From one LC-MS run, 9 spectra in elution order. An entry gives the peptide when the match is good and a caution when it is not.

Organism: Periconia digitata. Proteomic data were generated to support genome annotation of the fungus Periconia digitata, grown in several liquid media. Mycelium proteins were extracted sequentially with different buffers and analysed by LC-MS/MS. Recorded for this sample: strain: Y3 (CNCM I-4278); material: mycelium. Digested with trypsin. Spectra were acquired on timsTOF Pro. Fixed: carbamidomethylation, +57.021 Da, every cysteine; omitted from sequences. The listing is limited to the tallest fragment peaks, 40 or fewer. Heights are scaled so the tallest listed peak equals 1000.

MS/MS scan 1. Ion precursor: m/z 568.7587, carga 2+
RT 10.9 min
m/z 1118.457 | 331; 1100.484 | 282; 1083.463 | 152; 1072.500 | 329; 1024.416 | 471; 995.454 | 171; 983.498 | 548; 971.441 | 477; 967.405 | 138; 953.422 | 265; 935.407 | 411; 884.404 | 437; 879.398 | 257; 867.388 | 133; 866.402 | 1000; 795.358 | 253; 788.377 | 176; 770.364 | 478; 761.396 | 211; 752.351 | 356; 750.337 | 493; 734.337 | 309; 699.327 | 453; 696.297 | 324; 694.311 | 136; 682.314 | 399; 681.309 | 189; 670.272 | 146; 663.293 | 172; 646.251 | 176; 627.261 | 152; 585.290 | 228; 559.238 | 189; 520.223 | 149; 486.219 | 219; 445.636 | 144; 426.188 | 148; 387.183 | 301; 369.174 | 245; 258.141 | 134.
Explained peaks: y(7)+ (750.337), y(8)+ +E (879.398), b(2)+ +EK (258.141), b(3)+ +E (387.183), b(5)+ +PT (585.290), b(6)+ +N (699.327), b(7)+ +A (770.364), b(8)+ +N (884.404), b(9)+ +S (971.441), b(9)++ (486.219), b(3)-H2O+ (369.174), b(6)-H2O+ (681.309), b(6)-NH3+ (682.314), b(7)-H2O+ (752.351), b(8)-H2O+ (866.402), b(8)-NH3+ (867.388), b(9)-H2O+ (953.422)
Best candidate: EKEPTNANSF
How sure: 99%
Close rivals: none in contention
From protein: MIF4G domain-containing protein (PDIGIT_LOCUS13472, A0A9W4XYS2); Protein's organism: Periconia digitata; Neutral mass: 1135.503 Da

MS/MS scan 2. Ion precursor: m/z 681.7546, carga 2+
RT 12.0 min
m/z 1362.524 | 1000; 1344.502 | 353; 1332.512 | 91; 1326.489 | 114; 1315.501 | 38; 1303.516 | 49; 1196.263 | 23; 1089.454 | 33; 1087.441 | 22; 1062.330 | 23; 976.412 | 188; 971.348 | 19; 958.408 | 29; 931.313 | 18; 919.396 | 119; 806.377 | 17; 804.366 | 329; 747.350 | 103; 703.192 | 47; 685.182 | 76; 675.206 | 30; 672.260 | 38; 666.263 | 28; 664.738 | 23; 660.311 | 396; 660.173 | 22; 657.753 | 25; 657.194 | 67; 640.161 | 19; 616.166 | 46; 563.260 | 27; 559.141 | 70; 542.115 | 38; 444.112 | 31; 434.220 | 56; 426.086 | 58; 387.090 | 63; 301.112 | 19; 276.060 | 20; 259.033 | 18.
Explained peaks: y(4)+ (434.220), y(5)+ +E (563.260), y(6)+ +P (660.311), y(7)+ +S (747.350), y(8)+ +G (804.366), y(9)+ +D (919.396), y(10)+ +G (976.412), y(11)+ +Q[Ammonia-loss] (1087.441), b(2)+ +CD (276.060), b(3)+ +Q[Ammonia-loss] (387.090), b(4)+ +G (444.112), b(5)+ +D (559.141), b(6)+ +G (616.166), b(7)+ +S (703.192), y(10)-H2O+ (958.408), b(5)-NH3+ (542.115), b(7)-H2O+ (685.182)
Best candidate: CDQ[Ammonia-loss]GDGSPEATDK
How sure: 90%
Close rivals: none in contention
From protein: Uncharacterized protein (PDIGIT_LOCUS4528, A0A9W4U9X3); Protein's organism: Periconia digitata; Neutral mass: 1361.495 Da

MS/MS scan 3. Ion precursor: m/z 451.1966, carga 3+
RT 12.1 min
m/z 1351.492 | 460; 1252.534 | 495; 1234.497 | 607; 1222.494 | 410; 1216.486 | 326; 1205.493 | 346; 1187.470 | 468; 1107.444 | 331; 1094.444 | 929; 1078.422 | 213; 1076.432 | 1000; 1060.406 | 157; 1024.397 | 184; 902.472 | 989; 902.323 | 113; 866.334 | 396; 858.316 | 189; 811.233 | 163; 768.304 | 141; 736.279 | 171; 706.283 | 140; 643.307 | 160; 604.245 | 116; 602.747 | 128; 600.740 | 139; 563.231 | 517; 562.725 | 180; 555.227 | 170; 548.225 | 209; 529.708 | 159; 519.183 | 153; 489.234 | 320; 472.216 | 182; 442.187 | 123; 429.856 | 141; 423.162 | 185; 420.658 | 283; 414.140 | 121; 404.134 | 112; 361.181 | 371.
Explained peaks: none
Best candidate: no peptide assigned
Neutral mass: 1350.568 Da

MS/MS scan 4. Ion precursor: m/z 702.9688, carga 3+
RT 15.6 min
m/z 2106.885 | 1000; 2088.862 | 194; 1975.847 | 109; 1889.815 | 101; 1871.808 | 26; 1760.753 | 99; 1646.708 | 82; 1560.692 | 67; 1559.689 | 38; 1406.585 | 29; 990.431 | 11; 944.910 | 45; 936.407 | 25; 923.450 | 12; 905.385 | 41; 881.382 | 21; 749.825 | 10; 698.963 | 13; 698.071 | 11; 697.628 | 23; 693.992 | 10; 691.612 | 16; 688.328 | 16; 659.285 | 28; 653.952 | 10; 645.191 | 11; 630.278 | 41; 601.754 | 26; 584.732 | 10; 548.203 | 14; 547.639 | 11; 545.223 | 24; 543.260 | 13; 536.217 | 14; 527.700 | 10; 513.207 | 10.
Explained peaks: y(6)+ (688.328), y(8)+ +GC (905.385), y(14)+ (1559.689), y(15)+ +S (1646.708), y(16)+ +N (1760.753), y(17)++ +Q (944.910), y(18)+ +S (1975.847), y(18)+++ (659.285), b(5)+ (548.203), b(10)++ (545.223), b(11)++ +I (601.754), b(12)++ +G (630.278), y(17)-NH3+ (1871.808), y(17)-NH3++ (936.407), b(10)-H2O++ (536.217), parent+ (2106.885), y(14)+ iso1 (1560.692)
Best candidate: MSQNSPGHSYIGCGYYGTK
How sure: 99%
Close rivals: none in contention
From protein: Glycine cleavage system P protein (PDIGIT_LOCUS13125, A0A9W4UR72); Protein's organism: Periconia digitata; Neutral mass: 2105.885 Da

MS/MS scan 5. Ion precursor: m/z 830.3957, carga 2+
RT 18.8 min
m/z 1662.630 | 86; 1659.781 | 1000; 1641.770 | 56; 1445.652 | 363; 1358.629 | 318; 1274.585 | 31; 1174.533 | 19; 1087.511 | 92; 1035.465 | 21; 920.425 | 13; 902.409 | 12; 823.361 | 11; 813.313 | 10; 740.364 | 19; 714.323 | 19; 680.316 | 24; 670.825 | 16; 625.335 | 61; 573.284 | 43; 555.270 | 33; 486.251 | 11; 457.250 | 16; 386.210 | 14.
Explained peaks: y(3)+ +PNR (386.210), y(4)+ +A (457.250), y(6)+ +PA (625.335), y(7)+ +D (740.364), y(10)+ +PSY (1087.511), y(11)+ +S (1174.533), y(13)+ +PS (1358.629), y(14)+ +S (1445.652), b(5)+ (486.251), b(6)+ +S (573.284), b(9)+ +PSY (920.425), b(10)+ +D (1035.465), b(13)+ +PAA (1274.585), y(14)-H2O++ (714.323), b(6)-H2O+ (555.270), b(9)-H2O+ (902.409), parent+ (1659.781)
Best candidate: TLSPSSPSYDPAAPNR
How sure: 99%
Close rivals: none in contention
From protein: N-acetyltransferase domain-containing protein (PDIGIT_LOCUS3487, A0A9W4U6Q7); Protein's organism: Periconia digitata; Neutral mass: 1658.777 Da

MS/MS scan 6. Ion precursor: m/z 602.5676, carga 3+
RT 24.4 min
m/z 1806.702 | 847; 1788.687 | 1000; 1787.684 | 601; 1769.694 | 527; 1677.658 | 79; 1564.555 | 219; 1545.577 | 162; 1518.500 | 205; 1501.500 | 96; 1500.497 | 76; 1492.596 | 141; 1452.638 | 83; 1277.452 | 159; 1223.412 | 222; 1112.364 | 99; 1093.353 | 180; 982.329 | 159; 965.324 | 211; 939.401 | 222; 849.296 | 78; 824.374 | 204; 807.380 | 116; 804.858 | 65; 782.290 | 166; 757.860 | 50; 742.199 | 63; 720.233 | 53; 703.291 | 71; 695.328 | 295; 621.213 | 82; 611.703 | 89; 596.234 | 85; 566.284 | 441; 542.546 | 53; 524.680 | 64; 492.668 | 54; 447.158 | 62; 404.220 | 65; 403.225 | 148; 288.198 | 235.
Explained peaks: y(2)+ +IR (288.198), y(3)+ +D (403.225), y(4)+ +Y (566.284), y(5)+ +E (695.328), y(6)+ +E (824.374), y(7)+ +D (939.401), y(10)+ +GVE[Cation:Fe] (1277.452), y(13)++ +ASQ (782.290), b(9)+ (982.329), b(13)+ (1518.500), y(13)-H2O+ (1545.577), b(8)-H2O+ (849.296), b(9)-NH3+ (965.324), b(10)-H2O+ (1093.353), b(11)-NH3+ (1223.412), b(13)-H2O+ (1500.497), b(13)-NH3+ (1501.500)
Best candidate: ELASQGVEDEEYDIR plus an iron(III) ion in place of three protons (+52.911 Da), site not determined
How sure: 90%
Close rivals: none in contention
From protein: Signal recognition particle subunit SRP72 (PDIGIT_LOCUS10462, A0A9W4UJY0); Protein's organism: Periconia digitata; Neutral mass: 1804.681 Da

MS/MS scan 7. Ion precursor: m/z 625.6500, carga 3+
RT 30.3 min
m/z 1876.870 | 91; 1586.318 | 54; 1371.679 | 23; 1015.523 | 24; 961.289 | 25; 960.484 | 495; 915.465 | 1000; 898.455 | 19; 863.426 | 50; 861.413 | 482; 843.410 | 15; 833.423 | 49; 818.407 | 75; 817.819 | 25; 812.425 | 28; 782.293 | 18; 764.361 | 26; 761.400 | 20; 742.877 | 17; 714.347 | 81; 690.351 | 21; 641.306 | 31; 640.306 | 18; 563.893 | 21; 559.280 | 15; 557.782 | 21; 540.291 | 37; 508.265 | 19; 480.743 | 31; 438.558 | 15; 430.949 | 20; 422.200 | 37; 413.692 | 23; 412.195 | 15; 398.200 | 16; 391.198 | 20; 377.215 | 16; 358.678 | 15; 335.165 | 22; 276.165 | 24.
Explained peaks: y(2)+ +TR (276.165), y(3)+ +D (391.198), y(5)+ +WL (690.351), y(6)+ +A (761.400), y(7)+ +G (818.407), y(8)+ +P (915.465), b(7)+ (714.347), b(8)+ +F (861.413), b(9)+ +V (960.484), b(9)++ (480.743), b(11)++ +PG (557.782), b(13)+ +AW (1371.679), b(14)++ +L (742.877), b(5)-H2O+ (508.265), b(8)-H2O+ (843.410), b(8)-H2O++ (422.200), a(8)+ (833.423), internal PGAW (412.195), internal PGAWLD (640.306)
Best candidate: GTRPNTSFVPGAWLDTR
How sure: 99%
Close rivals: none in contention
From protein: FAD/NAD(P)-binding domain-containing protein (PDIGIT_LOCUS12401, A0A9W4UP32); Protein's organism: Periconia digitata; Neutral mass: 1873.928 Da

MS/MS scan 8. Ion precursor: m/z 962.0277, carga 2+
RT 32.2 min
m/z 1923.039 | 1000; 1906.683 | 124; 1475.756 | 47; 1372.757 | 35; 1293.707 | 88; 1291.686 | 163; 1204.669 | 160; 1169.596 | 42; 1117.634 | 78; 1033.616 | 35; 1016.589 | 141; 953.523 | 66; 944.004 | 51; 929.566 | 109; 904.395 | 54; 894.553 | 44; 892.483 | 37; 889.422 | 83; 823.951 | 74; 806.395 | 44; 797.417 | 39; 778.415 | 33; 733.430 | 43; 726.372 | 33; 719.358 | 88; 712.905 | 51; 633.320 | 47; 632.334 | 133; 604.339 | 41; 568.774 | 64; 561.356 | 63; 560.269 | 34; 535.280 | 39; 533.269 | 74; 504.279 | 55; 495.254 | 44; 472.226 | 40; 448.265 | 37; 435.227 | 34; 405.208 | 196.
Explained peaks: y(4)+ (448.265), y(5)+ +L (561.356), y(7)+ +TA (733.430), y(9)+ +PV (929.566), y(10)+ +S (1016.589), y(11)+ +T (1117.634), y(12)+ +S (1204.669), y(13)+ +S (1291.686), y(16)++ +QQV (823.951), b(3)+ +LYQ (405.208), b(4)+ +Q (533.269), b(5)+ +V (632.334), b(6)+ +S (719.358), b(7)+ +S (806.395), b(14)+ (1475.756), y(14)-H2O+ (1372.757), b(8)-H2O+ (889.422), a(5)+ (604.339)
Best candidate: LYQQVSSTSPVTALISTK
How sure: 99%
Close rivals: none in contention
From protein: Altered inheritance of mitochondria protein 24, mitochondrial (PDIGIT_LOCUS8088, A0A9W4XKJ4); Protein's organism: Periconia digitata; Neutral mass: 1922.041 Da

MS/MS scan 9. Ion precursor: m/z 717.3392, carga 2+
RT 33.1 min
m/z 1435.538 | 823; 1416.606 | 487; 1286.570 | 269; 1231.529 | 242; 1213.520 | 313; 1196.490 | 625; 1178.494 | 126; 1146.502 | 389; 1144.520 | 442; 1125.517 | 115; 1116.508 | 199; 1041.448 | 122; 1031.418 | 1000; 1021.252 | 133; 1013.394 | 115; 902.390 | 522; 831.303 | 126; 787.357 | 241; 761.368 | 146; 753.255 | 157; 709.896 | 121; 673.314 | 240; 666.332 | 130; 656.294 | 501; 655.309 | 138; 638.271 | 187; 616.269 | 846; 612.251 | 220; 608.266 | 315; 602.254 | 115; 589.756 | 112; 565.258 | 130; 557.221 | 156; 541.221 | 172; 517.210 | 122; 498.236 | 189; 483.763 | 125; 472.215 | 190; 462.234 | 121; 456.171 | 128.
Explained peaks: y(7)+ (761.368), b(7)+ (673.314), b(8)+ +N (787.357), b(9)+ +D (902.390), b(10)+ +E (1031.418), b(11)+ +L (1144.520), b(12)+ +S (1231.529), b(5)-NH3+ (456.171), b(6)-NH3+ (557.221), b(7)-H2O+ (655.309), b(7)-NH3+ (656.294), b(12)-H2O+ (1213.520), a(11)+ (1116.508)
Best candidate: TAANDTVNDELSAL
How sure: 90%
Close rivals: none in contention
From protein: Uncharacterized protein (PDIGIT_LOCUS4824, A0A9W4XNP3); Protein's organism: Periconia digitata; Neutral mass: 1432.664 Da